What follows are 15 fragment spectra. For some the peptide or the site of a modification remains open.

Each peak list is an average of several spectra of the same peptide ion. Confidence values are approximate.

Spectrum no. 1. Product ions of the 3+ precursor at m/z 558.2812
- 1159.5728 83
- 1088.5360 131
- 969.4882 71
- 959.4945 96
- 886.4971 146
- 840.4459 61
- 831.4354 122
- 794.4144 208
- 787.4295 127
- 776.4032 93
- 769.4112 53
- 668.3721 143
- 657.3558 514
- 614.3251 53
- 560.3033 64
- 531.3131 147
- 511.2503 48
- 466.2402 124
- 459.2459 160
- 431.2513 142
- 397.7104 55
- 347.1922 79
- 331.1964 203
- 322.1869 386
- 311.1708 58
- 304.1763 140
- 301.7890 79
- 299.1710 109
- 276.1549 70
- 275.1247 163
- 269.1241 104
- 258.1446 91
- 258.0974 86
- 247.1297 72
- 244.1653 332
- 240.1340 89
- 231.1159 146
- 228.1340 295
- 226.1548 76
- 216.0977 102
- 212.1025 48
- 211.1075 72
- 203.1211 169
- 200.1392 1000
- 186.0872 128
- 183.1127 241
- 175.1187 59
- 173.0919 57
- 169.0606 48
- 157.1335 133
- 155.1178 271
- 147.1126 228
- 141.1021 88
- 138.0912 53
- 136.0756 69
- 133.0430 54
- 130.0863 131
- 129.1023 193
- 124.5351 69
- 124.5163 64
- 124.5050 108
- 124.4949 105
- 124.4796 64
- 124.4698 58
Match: NLANTAEQYHSISPK (firm)
Calculated monoisotopic mass: 1671.8216 Da
Protein: Phosphoenolpyruvate carboxylase (ppc, P00864)
Taxon: Escherichia coli
Explained peaks:
  129.1023 y1-H2O+
  130.0863 y1-NH3+
  136.0756 imm(Y)
  147.1126 y1+
  200.1392 a2+
  211.1075 b2-NH3+
  226.1548 y2-H2O+
  228.1340 b2+
  244.1653 y2+
  299.1710 b3+
  331.1964 y3+
  531.3131 y5+
  668.3721 y6+
  831.4354 y7+
  959.4945 y8+
  1088.5360 y9+
  1159.5728 y10+

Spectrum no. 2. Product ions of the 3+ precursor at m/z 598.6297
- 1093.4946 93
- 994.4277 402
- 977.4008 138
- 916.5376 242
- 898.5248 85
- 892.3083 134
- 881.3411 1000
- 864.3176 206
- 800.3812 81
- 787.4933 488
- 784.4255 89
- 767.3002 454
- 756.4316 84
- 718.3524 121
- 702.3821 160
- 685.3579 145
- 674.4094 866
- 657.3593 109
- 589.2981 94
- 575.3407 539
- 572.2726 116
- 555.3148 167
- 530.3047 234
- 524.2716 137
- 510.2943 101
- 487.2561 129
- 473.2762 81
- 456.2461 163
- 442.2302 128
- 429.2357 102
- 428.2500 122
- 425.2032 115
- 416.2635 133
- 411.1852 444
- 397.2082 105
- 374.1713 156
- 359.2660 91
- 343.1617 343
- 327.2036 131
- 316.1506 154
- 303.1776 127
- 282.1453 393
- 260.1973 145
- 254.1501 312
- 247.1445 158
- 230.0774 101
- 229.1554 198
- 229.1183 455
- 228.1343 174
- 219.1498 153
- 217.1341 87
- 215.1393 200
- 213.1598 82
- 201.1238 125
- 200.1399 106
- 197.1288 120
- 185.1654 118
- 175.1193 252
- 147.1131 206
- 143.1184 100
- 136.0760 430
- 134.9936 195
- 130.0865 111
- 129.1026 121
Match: PFEIPSEIYAQWDAK (good)
Calculated monoisotopic mass: 1792.8672 Da
Protein: Transketolase 1 (tktA, P27302)
Taxon: Escherichia coli
Explained peaks:
  129.1026 y1-H2O+
  130.0865 y1-NH3+
  136.0760 imm(Y)
  147.1131 y1+
  200.1399 y2-H2O+
  201.1238 y2-NH3+
  217.1341 a2+
  316.1506 y3-NH3+
  374.1713 b3+
  487.2561 b4+
  718.3524 y6+
  800.3812 b7+

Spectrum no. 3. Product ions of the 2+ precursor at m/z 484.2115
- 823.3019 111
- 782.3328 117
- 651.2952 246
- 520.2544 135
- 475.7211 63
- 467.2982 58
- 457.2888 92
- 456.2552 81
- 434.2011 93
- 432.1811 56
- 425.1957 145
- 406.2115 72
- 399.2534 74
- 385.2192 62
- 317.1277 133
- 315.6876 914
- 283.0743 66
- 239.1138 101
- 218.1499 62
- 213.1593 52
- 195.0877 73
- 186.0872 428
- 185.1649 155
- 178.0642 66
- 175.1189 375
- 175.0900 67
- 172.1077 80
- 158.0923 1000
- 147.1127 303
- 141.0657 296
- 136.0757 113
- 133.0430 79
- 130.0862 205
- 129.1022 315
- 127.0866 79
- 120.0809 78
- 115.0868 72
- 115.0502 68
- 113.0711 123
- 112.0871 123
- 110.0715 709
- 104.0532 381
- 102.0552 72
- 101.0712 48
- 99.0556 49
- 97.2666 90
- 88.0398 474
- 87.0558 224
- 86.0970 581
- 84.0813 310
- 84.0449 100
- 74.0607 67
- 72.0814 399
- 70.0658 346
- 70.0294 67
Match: NAMMNC(cam)VK (firm)
Calculated monoisotopic mass: 966.4085 Da
Protein: Type I restriction enzyme EcoKI specificity subunit (hsdS, P05719)
Taxon: Escherichia coli
Explained peaks:
  72.0814 imm(V)
  84.0813 imm(K-NH3)
  87.0558 a1+
  104.0532 imm(M)
  129.1022 y1-H2O+
  130.0862 y1-NH3+
  133.0430 imm(C(cam))
  147.1127 y1+
  158.0923 a2+
  186.0872 b2+
  317.1277 b3+
  406.2115 y3+
  520.2544 y4+
  651.2952 y5+
  782.3328 y6+

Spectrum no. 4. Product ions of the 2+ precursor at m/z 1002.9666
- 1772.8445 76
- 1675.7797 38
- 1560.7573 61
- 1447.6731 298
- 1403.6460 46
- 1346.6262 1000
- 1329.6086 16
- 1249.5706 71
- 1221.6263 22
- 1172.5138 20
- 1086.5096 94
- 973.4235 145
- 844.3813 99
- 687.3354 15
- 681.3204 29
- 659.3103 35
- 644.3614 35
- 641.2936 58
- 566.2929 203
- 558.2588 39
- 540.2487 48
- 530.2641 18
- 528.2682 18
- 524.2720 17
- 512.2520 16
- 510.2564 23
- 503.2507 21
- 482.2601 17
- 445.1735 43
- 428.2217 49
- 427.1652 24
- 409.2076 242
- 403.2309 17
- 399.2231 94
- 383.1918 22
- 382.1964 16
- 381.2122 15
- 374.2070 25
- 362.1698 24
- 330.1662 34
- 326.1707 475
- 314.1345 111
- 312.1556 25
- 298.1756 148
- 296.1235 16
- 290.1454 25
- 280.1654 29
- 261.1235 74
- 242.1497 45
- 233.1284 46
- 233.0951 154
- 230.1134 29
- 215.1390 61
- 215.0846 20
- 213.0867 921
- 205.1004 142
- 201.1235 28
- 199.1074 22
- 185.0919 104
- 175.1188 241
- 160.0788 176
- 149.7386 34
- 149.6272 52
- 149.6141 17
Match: MTPDITPYIEYDYLDR (firm)
Calculated monoisotopic mass: 2003.9186 Da
Protein: N-acetylneuraminic acid outer membrane channel protein NanC (nanC, P69856)
Taxon: Escherichia coli
Explained peaks:
  175.1188 y1+
  185.0919 int PD-CO
  199.1074 int TP
  205.1004 a2+
  213.0867 int PD
  215.0846 b2-H2O+
  215.1390 int IT
  233.0951 b2+
  233.1284 int PY-CO
  261.1235 int PY
  290.1454 y2+
  296.1235 int TPD-H2O
  312.1556 int DIT-H2O
  314.1345 int TPD
  326.1707 int PDI
  330.1662 int DIT
  362.1698 int TPY
  374.2070 int PYI
  403.2309 y3+
  427.1652 b4-H2O+
  445.1735 b4+
  503.2507 int PYIE
  524.2720 int PDITP
  530.2641 a5+
  540.2487 b5-H2O+
  558.2588 b5+
  566.2929 y4+
  641.2936 b6-H2O+
  659.3103 b6+
  681.3204 y5+
  687.3354 int PDITPY
  844.3813 y6+
  973.4235 y7+
  1086.5096 y8+
  1249.5706 y9+
  1329.6086 y10-NH3+
  1346.6262 y10+
  1447.6731 y11+
  1560.7573 y12+
  1675.7797 y13+
  1772.8445 y14+

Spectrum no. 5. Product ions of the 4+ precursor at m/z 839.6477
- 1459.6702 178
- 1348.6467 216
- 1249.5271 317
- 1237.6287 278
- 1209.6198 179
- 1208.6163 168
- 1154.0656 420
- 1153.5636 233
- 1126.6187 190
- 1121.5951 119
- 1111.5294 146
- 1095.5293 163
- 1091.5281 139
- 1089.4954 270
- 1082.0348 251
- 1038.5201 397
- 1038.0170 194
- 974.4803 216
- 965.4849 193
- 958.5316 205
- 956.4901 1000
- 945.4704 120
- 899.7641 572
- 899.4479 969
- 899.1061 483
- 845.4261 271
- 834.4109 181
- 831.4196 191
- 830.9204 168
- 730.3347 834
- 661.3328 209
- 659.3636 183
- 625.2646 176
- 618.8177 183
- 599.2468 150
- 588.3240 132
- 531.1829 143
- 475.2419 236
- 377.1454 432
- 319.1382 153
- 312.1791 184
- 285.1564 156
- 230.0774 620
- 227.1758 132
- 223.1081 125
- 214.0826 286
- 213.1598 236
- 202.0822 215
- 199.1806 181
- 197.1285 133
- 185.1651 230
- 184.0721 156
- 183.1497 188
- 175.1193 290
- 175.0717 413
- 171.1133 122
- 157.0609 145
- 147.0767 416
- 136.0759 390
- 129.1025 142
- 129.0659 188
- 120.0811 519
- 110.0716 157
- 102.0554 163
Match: NDFNGLPPVHIITAEYDPLC(cam)DEGEALYHR (firm)
Calculated monoisotopic mass: 3354.5615 Da
Explained peaks:
  102.0554 imm(E)
  110.0716 imm(H)
  120.0811 imm(F)
  136.0759 imm(Y)
  171.1133 int GL
  175.1193 y1+
  197.1285 int PV
  199.1806 int II-CO
  202.0822 a2+
  227.1758 int II
  230.0774 b2+
  285.1564 int NGL
  312.1791 y2+
  319.1382 int FNG
  377.1454 b3+
  475.2419 y3+
  531.1829 b5-NH3+
  588.3240 y4+
  625.2646 y10++
  659.3636 y5+
  730.3347 y12++
  845.4261 y7+
  899.1061 y23+++
  899.4479 y23+++ M+1
  974.4803 y8+
  1089.4954 y9+
  1091.5281 b10+
  1249.5271 y10+
  1459.6702 y12+

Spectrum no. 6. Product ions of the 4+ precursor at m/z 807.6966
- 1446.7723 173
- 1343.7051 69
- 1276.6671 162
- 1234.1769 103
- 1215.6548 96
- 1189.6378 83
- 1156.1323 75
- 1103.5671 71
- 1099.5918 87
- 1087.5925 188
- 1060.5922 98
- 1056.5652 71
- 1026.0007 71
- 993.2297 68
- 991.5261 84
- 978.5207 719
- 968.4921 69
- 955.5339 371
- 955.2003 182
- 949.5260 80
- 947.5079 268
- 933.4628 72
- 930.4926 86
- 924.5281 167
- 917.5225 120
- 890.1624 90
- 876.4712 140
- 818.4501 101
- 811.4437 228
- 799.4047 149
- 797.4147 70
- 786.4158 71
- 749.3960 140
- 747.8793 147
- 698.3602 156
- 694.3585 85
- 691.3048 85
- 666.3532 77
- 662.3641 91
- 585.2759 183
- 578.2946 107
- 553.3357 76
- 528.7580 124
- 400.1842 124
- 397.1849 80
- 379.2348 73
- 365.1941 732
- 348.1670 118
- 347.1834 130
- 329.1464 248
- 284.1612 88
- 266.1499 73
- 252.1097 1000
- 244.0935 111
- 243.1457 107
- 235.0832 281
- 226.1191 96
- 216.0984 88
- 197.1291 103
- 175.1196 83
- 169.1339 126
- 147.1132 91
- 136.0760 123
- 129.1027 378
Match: NHLPVSIGVINKPGGGGAIGLSEIAAARPNGYK (good)
Calculated monoisotopic mass: 3226.7575 Da
Explained peaks:
  129.1027 y1-H2O+
  136.0760 imm(Y)
  147.1132 y1+
  169.1339 int PV-CO
  197.1291 int PV
  235.0832 b2-NH3+
  243.1457 int NK
  252.1097 b2+
  266.1499 int PVS-H2O
  284.1612 int PVS
  347.1834 b3-H2O+
  348.1670 b3-NH3+
  365.1941 b3+
  397.1849 int PGGGGA
  553.3357 int PVSIGV
  578.2946 y5+
  818.4501 b8+
  876.4712 y8+
  917.5225 b9+
  947.5079 y9+
  955.2003 y30+++
  955.5339 y30+++ M+1
  978.5207 y21++
  1060.5922 y10+
  1099.5918 y23++
  1156.1323 y24++
  1189.6378 y11+
  1234.1769 y26++
  1276.6671 y12+
  1446.7723 y14+

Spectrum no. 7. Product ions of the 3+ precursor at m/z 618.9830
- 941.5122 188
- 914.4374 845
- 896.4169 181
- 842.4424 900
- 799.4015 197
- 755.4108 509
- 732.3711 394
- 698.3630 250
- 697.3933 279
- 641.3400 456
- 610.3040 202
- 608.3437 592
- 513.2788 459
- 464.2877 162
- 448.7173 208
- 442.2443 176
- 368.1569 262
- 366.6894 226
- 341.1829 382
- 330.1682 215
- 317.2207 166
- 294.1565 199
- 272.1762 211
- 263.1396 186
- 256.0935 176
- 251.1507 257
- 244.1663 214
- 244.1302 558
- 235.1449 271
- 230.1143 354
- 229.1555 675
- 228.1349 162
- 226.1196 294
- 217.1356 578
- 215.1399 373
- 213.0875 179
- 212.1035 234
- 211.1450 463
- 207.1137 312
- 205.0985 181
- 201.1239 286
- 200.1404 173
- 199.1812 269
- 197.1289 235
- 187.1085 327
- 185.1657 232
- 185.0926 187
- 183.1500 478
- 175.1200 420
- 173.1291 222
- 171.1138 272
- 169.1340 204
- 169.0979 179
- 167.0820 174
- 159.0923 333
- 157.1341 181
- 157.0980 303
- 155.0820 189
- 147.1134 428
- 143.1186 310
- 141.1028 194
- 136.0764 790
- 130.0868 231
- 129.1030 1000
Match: N(deam)RGLAQGTDVSFGSFGLK (firm)
Calculated monoisotopic mass: 1853.9272 Da
Protein: Large ribosomal subunit protein uL16 (rplP, P0ADY7)
Taxon: Escherichia coli
Explained peaks:
  129.1030 y1-H2O+
  130.0868 y1-NH3+
  147.1134 y1+
  317.2207 y3+
  442.2443 b4+
  448.7173 b9-H2O++
  464.2877 y4+
  513.2788 b5+
  608.3437 y6+
  641.3400 b6+
  698.3630 b7+
  755.4108 y7+
  799.4015 b8+
  842.4424 y8+
  896.4169 b9-H2O+
  914.4374 b9+
  941.5122 y9+

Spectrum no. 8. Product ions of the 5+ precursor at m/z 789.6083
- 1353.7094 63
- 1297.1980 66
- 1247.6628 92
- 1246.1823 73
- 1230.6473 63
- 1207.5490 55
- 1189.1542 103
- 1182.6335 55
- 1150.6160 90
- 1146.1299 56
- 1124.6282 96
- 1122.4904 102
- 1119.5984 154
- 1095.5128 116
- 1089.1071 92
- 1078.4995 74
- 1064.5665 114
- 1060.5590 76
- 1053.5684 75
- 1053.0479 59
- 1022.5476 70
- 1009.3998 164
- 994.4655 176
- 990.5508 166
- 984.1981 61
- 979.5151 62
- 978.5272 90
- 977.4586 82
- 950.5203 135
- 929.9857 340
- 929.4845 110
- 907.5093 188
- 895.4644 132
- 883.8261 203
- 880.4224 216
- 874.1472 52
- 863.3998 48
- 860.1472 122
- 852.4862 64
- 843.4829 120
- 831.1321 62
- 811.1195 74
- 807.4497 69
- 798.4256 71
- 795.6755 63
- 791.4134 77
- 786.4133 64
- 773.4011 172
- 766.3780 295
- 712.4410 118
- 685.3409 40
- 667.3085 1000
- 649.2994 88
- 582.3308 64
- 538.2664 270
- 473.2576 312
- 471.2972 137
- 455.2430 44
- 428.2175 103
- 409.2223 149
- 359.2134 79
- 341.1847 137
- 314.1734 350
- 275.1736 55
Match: MVKNPDIVAGVAALKDHRPYVVGFAAETNNVEEYAR (good)
Calculated monoisotopic mass: 3943.0051 Da
Protein: Coenzyme A biosynthesis bifunctional protein CoaBC (coaBC, P0ABQ0)
Taxon: Escherichia coli
Explained peaks:
  359.2134 b3+
  409.2223 y3+
  455.2430 b4-H2O+
  473.2576 b4+
  538.2664 y4+
  649.2994 y5-H2O+
  667.3085 y5+
  685.3409 b6+
  766.3780 y6+
  798.4256 b7+
  811.1195 b23+++
  860.1472 b24+++
  863.3998 y7-NH3+
  880.4224 y7+
  883.8261 b25+++
  907.5093 b26+++
  950.5203 b27+++
  984.1981 b28+++
  994.4655 y8+
  1095.5128 y9+
  1124.6282 b11+

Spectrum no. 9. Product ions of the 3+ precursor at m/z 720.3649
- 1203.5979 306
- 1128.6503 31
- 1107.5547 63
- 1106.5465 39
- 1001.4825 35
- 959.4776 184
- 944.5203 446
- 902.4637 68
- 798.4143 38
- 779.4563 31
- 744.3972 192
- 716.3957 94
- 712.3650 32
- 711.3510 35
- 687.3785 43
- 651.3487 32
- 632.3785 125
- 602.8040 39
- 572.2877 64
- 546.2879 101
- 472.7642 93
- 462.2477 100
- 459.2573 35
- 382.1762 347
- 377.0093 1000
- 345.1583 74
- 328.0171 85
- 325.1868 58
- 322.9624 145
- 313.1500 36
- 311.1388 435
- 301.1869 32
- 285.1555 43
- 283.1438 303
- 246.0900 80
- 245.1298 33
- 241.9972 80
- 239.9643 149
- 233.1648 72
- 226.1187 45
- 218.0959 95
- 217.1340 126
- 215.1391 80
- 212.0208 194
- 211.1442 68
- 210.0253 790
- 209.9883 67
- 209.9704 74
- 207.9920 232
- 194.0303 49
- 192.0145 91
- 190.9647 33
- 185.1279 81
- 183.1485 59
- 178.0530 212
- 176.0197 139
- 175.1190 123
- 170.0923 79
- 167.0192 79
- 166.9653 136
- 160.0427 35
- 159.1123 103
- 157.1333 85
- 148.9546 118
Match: NMVGAVVGVQ(deam)PFGGEGLSGTGPK (fair) or N(deam)MVGAVVGVQPFGGEGLSGTGPK (speculative)
The fragments leave the site open.
Protein: Bifunctional protein PutA (putA, P09546)
Taxon: Escherichia coli
Explained peaks under the best match:
  218.0959 a2+
  246.0900 b2+
  301.1869 y3+
  345.1583 b3+
  459.2573 y5+
  546.2879 y6+
  572.2877 b6+
  711.3510 b8-NH3+
  712.3650 b8-NH3+ M+1
  716.3957 y8+
  902.4637 y10+
  959.4776 y11+
  1106.5465 y12+
  1203.5979 y13+

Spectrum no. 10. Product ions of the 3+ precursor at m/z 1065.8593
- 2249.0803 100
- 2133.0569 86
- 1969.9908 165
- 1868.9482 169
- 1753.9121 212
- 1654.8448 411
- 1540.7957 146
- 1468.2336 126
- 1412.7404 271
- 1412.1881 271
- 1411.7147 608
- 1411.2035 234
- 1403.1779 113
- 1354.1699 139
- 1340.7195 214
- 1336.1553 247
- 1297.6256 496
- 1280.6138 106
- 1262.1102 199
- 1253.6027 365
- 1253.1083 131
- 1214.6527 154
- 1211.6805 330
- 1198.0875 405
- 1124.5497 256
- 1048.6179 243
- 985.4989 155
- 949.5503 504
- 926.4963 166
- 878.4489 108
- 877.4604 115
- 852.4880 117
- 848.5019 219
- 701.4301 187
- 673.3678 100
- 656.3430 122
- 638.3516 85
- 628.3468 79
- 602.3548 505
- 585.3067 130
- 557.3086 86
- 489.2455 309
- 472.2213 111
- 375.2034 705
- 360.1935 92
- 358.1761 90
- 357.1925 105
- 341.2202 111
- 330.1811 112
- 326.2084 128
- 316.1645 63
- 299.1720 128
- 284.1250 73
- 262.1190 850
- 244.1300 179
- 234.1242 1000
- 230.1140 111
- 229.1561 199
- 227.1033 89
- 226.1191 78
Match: NFINLAQFDYTDVNEAEYVTFVGRLEK (firm)
Calculated monoisotopic mass: 3194.5560 Da
Explained peaks:
  234.1242 a2+
  262.1190 b2+
  299.1720 int NLA
  341.2202 int INL
  357.1925 b3-H2O+
  358.1761 b3-NH3+
  375.2034 b3+
  472.2213 b4-NH3+
  489.2455 b4+
  585.3067 b5-NH3+
  656.3430 b6-NH3+
  673.3678 b6+
  701.4301 y6+
  848.5019 y7+
  877.4604 y15++
  949.5503 y8+
  985.4989 y17++
  1048.6179 y9+
  1124.5497 y19++
  1198.0875 y20++
  1211.6805 y10+
  1253.1083 y21-H2O++
  1253.6027 y21-NH3++
  1262.1102 y21++
  1297.6256 y22++
  1340.7195 y11+
  1354.1699 y23++
  1411.2035 y24++
  1411.7147 y24++ M+1
  1540.7957 y13+
  1654.8448 y14+
  1753.9121 y15+
  1868.9482 y16+
  1969.9908 y17+
  2133.0569 y18+

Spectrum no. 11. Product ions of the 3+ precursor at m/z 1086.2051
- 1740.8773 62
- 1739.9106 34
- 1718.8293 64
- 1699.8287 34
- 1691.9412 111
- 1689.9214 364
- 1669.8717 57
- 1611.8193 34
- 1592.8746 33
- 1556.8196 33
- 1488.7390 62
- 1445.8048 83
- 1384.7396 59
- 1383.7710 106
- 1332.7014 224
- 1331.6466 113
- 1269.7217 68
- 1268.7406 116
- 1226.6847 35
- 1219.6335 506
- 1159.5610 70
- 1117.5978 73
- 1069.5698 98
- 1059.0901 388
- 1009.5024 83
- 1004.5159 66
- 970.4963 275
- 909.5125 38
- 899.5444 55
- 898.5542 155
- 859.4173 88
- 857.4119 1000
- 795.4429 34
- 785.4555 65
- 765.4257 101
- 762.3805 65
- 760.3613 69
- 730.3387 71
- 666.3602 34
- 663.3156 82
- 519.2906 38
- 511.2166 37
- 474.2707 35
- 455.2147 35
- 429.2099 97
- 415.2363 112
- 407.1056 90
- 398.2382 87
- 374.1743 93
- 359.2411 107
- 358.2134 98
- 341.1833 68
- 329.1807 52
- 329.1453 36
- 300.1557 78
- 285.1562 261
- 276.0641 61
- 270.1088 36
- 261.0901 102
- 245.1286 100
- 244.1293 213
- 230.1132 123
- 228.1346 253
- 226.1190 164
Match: NLGIPVFAIVDTN(deam)SDPDGVDFVIPGNDDAIR (good)
Calculated monoisotopic mass: 3255.5936 Da
Protein: Small ribosomal subunit protein uS2 (rpsB, P0A7V0)
Taxon: Escherichia coli
Explained peaks:
  228.1346 b2+
  270.1088 int PDG
  285.1562 b3+
  300.1557 int DAI
  359.2411 y3+
  398.2382 b4+
  415.2363 int PVFA
  429.2099 y8++
  474.2707 y4+
  760.3613 y7+
  795.4429 b8-NH3+
  857.4119 y8+
  970.4963 y9+
  1069.5698 y10+
  1699.8287 y16+

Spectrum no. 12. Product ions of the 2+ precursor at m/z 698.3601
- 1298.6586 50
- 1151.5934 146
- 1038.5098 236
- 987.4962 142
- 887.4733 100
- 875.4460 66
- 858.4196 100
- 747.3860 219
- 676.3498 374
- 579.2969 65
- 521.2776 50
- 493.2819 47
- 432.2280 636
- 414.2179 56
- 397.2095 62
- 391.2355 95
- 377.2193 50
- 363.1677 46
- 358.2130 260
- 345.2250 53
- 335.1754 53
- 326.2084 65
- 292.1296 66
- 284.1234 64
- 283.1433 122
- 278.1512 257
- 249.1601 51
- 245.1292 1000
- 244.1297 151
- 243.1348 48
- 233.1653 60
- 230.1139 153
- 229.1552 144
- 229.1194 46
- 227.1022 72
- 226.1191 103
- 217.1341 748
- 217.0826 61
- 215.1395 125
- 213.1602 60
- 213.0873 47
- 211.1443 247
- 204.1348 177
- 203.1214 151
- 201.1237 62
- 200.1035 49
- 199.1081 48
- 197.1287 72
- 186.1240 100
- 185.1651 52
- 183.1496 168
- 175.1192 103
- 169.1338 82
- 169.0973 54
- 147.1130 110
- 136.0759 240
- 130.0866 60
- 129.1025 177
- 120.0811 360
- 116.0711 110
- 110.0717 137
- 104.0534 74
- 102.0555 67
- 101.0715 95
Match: PFIYQAPFPMGK (firm)
Calculated monoisotopic mass: 1394.7057 Da
Protein: Fumarate hydratase class I, anaerobic (fumB, P14407)
Taxon: Escherichia coli
Explained peaks:
  101.0715 imm(Q)
  104.0534 imm(M)
  120.0811 imm(F)
  129.1025 y1-H2O+
  130.0866 y1-NH3+
  136.0759 imm(Y)
  147.1130 y1+
  169.0973 int AP
  186.1240 y2-H2O+
  200.1035 int QA
  204.1348 y2+
  217.1341 a2+
  245.1292 b2+
  292.1296 int YQ
  335.1754 y3+
  358.2130 b3+
  363.1677 int YQA
  414.2179 y4-H2O+
  432.2280 y4+
  493.2819 a4+
  521.2776 b4+
  579.2969 y5+
  676.3498 y6+
  747.3860 y7+
  858.4196 y8-NH3+
  875.4460 y8+
  1038.5098 y9+
  1151.5934 y10+
  1298.6586 y11+

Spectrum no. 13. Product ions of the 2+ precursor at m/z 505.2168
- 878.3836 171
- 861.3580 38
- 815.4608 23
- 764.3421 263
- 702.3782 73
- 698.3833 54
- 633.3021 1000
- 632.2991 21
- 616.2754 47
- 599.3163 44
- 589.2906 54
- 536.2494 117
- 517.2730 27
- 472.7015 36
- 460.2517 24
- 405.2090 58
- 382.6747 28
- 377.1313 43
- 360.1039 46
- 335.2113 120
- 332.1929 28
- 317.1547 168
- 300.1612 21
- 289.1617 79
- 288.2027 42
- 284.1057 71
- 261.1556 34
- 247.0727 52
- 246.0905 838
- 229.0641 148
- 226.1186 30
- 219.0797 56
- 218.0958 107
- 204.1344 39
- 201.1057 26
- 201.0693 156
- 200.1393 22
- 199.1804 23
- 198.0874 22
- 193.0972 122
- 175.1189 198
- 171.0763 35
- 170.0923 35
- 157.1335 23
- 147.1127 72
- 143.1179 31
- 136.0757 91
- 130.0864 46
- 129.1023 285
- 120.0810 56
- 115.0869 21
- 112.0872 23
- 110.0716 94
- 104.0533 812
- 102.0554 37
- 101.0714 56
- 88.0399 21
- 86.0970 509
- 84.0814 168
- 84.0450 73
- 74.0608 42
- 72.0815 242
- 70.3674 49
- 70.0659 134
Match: MNMPMTER (firm)
Calculated monoisotopic mass: 1008.4191 Da
Protein: Galactoside O-acetyltransferase (lacA, P07464)
Taxon: Escherichia coli
Explained peaks:
  70.0659 imm(P)
  74.0608 imm(T)
  84.0450 imm(E-H2O)
  102.0554 imm(E)
  104.0533 imm(M)
  112.0872 imm(R-NH3)
  175.1189 y1+
  218.0958 a2+
  229.0641 b2-NH3+
  246.0905 b2+
  317.1547 y5++
  360.1039 b3-NH3+
  377.1313 b3+
  382.6747 y6++
  405.2090 y3+
  536.2494 y4+
  616.2754 y5-NH3+
  633.3021 y5+
  764.3421 y6+
  861.3580 y7-NH3+
  878.3836 y7+

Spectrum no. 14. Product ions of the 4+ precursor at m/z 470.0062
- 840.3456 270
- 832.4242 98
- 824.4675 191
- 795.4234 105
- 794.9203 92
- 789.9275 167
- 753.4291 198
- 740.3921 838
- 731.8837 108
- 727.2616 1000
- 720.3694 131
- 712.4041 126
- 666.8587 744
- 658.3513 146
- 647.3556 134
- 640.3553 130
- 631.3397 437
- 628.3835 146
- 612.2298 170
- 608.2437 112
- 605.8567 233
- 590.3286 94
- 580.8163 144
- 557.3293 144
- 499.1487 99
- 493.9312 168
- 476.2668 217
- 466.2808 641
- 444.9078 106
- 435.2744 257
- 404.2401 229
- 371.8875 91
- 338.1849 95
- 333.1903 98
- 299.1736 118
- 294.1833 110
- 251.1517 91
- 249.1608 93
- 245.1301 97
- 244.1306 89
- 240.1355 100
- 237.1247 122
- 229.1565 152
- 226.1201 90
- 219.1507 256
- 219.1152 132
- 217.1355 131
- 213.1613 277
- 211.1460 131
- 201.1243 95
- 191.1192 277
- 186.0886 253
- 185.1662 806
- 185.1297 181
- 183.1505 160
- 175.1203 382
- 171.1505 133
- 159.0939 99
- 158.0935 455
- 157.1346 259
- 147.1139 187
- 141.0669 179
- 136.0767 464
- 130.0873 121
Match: NAIVFATNDKRPDFLR (firm)
Calculated monoisotopic mass: 1875.9955 Da
Protein: Cyclic di-GMP-binding protein (bcsB, P37652)
Taxon: Escherichia coli
Explained peaks:
  158.0935 a2+
  159.0939 a2+ M+1
  175.1203 y1+
  186.0886 b2+
  299.1736 b3+
  435.2744 y3+
  444.9078 y11+++
  466.2808 y7++
  493.9312 y12+++
  580.8163 y9++
  631.3397 y10++
  647.3556 y5+
  658.3513 y11-NH3++
  666.8587 y11++
  731.8837 y12-NH3++
  740.3921 y12++
  789.9275 y13++

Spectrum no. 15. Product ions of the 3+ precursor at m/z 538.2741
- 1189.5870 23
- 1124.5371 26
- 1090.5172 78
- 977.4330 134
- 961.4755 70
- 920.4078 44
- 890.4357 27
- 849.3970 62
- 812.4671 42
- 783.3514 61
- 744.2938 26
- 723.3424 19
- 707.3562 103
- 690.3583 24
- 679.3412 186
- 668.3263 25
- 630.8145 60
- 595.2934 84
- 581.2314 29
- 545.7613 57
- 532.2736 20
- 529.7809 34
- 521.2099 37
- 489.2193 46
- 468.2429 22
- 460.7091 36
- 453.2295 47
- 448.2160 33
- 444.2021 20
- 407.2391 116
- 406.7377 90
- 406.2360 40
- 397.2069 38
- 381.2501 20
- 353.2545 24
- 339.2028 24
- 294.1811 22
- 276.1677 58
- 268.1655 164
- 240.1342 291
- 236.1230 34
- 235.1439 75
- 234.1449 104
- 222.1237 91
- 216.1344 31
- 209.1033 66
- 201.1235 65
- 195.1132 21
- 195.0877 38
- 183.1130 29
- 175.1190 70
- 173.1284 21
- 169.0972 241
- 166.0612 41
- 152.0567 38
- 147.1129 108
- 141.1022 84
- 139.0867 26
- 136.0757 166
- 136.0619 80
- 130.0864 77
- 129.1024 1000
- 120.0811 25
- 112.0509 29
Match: PAVLGHDEAAYAKN(deam)R (firm)
Calculated monoisotopic mass: 1611.8005 Da
Explained peaks:
  136.0757 imm(Y)
  141.1022 a2+
  169.0972 b2+
  175.1190 y1+
  268.1655 b3+
  353.2545 a4+
  381.2501 b4+
  453.2295 y8-H2O++
  532.2736 precursor-H2O+++
  690.3583 b7+
  890.4357 b9+
  961.4755 b10+
  1124.5371 b11+

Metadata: The biological material was derived from Escherichia coli. Tandem mass spectra were obtained by HCD.